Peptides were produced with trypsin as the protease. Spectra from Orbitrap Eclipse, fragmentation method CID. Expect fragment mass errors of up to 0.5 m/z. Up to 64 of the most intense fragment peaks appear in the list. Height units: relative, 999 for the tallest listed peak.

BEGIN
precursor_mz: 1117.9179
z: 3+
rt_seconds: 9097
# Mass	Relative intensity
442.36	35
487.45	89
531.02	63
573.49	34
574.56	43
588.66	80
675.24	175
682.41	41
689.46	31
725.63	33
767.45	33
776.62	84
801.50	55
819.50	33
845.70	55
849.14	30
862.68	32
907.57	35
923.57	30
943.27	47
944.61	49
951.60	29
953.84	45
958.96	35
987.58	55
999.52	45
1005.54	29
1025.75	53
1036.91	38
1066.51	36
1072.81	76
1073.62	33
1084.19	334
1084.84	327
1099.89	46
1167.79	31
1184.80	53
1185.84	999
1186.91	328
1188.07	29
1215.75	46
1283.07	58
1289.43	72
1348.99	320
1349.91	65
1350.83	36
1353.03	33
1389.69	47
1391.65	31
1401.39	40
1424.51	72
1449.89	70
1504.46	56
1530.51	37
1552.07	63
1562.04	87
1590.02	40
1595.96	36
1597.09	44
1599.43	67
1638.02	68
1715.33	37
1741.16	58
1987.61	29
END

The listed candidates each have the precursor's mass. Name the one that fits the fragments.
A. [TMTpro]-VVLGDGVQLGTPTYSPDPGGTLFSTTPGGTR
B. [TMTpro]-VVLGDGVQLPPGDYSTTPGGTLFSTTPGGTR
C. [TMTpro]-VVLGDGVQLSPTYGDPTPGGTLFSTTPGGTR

Candidate B, [TMTpro]-VVLGDGVQLPPGDYSTTPGGTLFSTTPGGTR.

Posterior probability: 0.99
Interpreted peaks: [(487.45, "y5"), (689.46, "y7"), (776.62, "y8"), (923.57, "y9"), (1348.99, "y14"), (675.24, "y14^2+"), (1449.89, "y15"), (725.63, "y15^2+"), (1638.02, "y17"), (819.50, "y17^2+"), (1084.19, "y22^2+"), (845.70, "b6"), (1072.81, "b8"), (1185.84, "b9"), (1552.07, "b13"), (1167.79, "b9-H2O"), (943.27, "b16-H2O^2+"), (1424.51, "b26-H2O^2+"), (588.66, "a3"), (1073.62, "b8 isotope"), (1186.91, "b9 isotope"), (1349.91, "y14 isotope")]